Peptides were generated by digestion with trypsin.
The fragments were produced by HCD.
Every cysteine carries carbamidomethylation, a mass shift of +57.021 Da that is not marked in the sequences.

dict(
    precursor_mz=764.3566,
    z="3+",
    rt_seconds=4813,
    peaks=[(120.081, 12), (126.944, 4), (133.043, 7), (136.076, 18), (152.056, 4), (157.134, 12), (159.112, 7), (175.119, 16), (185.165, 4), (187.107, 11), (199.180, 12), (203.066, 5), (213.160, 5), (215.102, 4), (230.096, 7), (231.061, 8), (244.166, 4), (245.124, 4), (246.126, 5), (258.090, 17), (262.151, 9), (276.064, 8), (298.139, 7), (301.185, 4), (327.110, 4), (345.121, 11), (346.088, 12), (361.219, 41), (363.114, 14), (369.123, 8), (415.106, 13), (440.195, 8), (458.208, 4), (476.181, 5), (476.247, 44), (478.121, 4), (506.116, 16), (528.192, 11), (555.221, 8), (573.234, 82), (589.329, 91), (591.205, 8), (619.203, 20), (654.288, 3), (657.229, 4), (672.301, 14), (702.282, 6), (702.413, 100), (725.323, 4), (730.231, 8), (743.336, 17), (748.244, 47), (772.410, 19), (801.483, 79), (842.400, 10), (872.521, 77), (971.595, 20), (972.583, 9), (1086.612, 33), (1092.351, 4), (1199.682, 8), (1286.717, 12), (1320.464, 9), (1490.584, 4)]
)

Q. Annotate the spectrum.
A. {"y1": 175.119, "y2": 262.151, "y3": 361.219, "y4": 476.247, "y5": 589.329, "y6": 702.413, "y7": 801.483, "y8": 872.521, "y9": 971.595, "y10": 1086.612, "y12": 1286.717, "y14²⁺": 772.410, "b2": 231.061, "b3": 346.088, "b4": 506.116, "b5": 619.203, "b6": 748.244, "b9": 1092.351, "b11": 1320.464, "b13": 1490.584, "y2-NH3": 245.124, "b6-H2O": 730.231, "a2": 203.066, "a4": 478.121, "a5": 591.205, "internal-VS-CO": 159.112, "internal-VL-CO": 185.165, "internal-VS": 187.107, "internal-VL": 213.160, "internal-DV": 215.102, "internal-PC-CO": 230.096, "internal-PC": 258.090, "internal-DC": 276.064, "internal-PCS-H2O": 327.110, "internal-PCS": 345.121, "internal-PCSL": 458.208, "internal-CSLD": 476.181, "internal-PCSLD": 573.234, "internal-PCSLDV": 672.301, "immonium C(cam)": 133.043}

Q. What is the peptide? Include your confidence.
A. DDDCLEPCSLDVAVLIDVSR
Confidence: confident, 99%

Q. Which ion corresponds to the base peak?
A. The peak at m/z 702.413 comes from y6, that is, the last 6 residues (LIDVSR), charge 1+.